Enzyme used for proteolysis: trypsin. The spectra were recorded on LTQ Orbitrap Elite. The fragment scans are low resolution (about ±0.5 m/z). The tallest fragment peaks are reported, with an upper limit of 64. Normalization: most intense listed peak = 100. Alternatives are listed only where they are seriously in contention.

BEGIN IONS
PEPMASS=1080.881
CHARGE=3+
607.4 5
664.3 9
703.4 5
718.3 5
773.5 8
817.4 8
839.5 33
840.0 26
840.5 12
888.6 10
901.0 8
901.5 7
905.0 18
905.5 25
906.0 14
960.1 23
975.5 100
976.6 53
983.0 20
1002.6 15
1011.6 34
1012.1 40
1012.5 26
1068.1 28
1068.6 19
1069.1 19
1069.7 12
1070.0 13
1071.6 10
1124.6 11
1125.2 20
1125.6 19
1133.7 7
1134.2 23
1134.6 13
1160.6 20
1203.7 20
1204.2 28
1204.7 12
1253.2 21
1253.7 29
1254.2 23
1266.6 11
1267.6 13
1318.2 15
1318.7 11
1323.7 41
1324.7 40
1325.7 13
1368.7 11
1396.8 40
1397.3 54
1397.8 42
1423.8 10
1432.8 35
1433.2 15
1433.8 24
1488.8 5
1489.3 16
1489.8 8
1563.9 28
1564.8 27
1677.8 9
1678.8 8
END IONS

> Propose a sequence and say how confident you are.
1. YTLAGTEVSALLGRMPSAVGYQPTLAEEMGK (0.99)

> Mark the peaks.
607.4 -> b6, 664.3 -> y6, 718.3 -> b7-18, 773.5 -> b15-18(2+), 817.4 -> b8-18, 839.5 -> y16(2+), 901.0 -> b18-18(2+), 905.0 -> y17(2+), 975.5 -> y9, 976.6 -> y9 13C, 983.0 -> y18(2+), 1011.6 -> y19(2+), 1068.1 -> y20(2+), 1124.6 -> y21(2+) or b22-18(2+), 1133.7 -> b22(2+), 1203.7 -> y23(2+), 1253.2 -> y24(2+), 1266.6 -> y11, 1323.7 -> y12, 1324.7 -> y12 13C, 1396.8 -> y27(2+), 1432.8 -> b14, 1488.8 -> y29(2+), 1563.9 -> b15, 1564.8 -> b15 13C, 1677.8 -> y16, 1678.8 -> y16 13C

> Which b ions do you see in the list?
b6, b14, b15 and b22.

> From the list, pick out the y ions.
y6, y9, y11, y12, y16, y17, y18, y19, y20, y23, y24, y27 and y29.